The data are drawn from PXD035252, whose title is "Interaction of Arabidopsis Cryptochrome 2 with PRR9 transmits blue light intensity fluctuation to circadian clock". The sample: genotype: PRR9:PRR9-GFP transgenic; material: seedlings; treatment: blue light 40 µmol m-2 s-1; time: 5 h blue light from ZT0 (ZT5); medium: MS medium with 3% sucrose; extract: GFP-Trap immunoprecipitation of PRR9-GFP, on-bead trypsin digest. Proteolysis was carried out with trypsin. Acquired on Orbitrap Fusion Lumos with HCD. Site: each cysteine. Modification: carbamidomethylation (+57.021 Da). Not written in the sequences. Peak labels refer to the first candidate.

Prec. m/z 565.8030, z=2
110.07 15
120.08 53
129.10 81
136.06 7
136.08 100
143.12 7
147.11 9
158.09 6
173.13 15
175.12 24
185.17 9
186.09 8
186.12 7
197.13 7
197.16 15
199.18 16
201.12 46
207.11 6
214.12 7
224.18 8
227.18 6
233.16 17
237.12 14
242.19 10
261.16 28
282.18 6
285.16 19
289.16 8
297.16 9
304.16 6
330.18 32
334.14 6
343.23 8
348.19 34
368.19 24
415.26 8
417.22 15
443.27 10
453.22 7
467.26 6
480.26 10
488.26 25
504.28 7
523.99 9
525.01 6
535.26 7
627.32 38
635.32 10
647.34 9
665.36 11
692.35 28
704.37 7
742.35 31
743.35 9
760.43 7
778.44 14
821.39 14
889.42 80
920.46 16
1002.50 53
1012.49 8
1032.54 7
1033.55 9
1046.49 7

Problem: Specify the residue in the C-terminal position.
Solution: Arginine, R.

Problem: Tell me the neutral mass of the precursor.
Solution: It is 1129.591 Da, since (m/z − 1.00728) × 2 gives that value.

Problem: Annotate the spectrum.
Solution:
  120.08 Imm-F
  136.08 Imm-Y
  158.09 y1-NH3
  175.12 y1
  224.18 b2-H2O
  242.19 b2
  334.14 int. DFA
  480.26 y4
  504.28 b4
  627.32 y5
  704.37 b6-H2O
  742.35 y6
  889.42 y7
  1002.50 y8

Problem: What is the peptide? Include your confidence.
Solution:
#1 KLFDFAYAR [confident]

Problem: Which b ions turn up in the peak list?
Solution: b2 and b4.

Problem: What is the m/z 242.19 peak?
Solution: Peak m/z 242.19 -> b2: the first 2 residues (KL), charge 1+.